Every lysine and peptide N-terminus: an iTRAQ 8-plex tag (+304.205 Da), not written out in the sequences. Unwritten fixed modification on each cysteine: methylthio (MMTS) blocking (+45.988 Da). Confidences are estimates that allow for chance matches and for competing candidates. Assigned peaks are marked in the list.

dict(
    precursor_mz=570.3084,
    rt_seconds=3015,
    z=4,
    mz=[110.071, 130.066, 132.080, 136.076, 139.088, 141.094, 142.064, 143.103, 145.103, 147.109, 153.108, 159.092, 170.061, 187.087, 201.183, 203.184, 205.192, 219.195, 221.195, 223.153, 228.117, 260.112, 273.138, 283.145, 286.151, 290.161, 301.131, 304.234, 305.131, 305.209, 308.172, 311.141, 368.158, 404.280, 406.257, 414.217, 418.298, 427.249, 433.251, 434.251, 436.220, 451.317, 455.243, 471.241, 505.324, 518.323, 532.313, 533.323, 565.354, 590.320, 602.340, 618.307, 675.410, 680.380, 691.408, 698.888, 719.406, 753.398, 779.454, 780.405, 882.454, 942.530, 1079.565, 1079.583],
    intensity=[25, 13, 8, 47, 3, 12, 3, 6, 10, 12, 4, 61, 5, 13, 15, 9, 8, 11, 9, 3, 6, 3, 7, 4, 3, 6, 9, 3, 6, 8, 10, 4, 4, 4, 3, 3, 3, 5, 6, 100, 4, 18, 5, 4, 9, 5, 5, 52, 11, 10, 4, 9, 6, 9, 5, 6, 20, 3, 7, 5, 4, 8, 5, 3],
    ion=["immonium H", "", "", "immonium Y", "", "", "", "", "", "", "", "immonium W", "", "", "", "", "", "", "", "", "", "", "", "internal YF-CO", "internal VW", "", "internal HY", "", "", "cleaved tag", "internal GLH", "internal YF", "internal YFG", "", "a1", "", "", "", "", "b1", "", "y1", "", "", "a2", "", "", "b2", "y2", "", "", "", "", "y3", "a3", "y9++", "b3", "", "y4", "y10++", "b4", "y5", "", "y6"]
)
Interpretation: EVWYFGLHYVDNK [0.99]
Modified residues: only the fixed ones
Error: +0.1 ppm
Explained intensity: 63%
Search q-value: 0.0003
From protein: Ezrin (EZR, P15311)
Location: 41-53
Measured neutral mass: 2277.204 Da

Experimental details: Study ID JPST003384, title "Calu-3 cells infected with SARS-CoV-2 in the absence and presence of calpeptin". Taxonomy: Homo sapiens. Digestion was done with trypsin. The data come from TripleTOF 5600.